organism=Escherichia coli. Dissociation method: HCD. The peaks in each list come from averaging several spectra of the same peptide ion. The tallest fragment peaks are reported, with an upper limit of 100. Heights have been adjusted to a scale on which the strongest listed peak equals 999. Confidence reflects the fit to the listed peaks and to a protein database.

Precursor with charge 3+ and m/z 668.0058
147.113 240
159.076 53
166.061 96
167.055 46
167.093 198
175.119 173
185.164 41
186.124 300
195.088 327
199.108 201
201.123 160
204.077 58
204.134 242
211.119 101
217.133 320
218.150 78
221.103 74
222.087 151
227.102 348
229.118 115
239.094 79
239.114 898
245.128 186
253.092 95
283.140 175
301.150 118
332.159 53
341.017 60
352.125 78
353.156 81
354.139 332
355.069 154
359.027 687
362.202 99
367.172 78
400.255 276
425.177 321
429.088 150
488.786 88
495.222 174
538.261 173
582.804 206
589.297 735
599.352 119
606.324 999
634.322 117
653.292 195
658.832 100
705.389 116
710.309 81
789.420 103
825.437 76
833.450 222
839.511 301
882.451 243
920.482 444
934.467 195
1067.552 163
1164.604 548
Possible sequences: {"THDAIDGKPFSGAVPFGSAK": "99%"}
Modifications: none
Explained intensity: 62%
Bonds covered: 16 of 19
Protein's organism: Escherichia coli
Order taken from the database: G12-A13, P15-F16, G17-S18
Explained peaks: 147.11: y1; 218.15: y2; 362.20: y4; 606.32: y6; 705.39: y7; 833.45: y9; 920.48: y10; 1067.55: y11; 1164.60: y12; 582.80: y12(2+); 789.42: y16(2+); 882.45: y18(2+); 634.32: y19(3+); 239.11: b2; 354.14: b3; 425.18: b4; 538.26: b5; 653.29: b6; 710.31: b7; 201.12: y2-NH3; 589.30: y6-NH3; 221.10: b2-H2O; 211.12: a2; 159.08: int(SA); 186.12: int(GK); 217.13: int(PF-CO); 229.12: int(ID); 245.13: int(PF); 253.09: int(HD); 301.15: int(DGK); 332.16: int(PFS)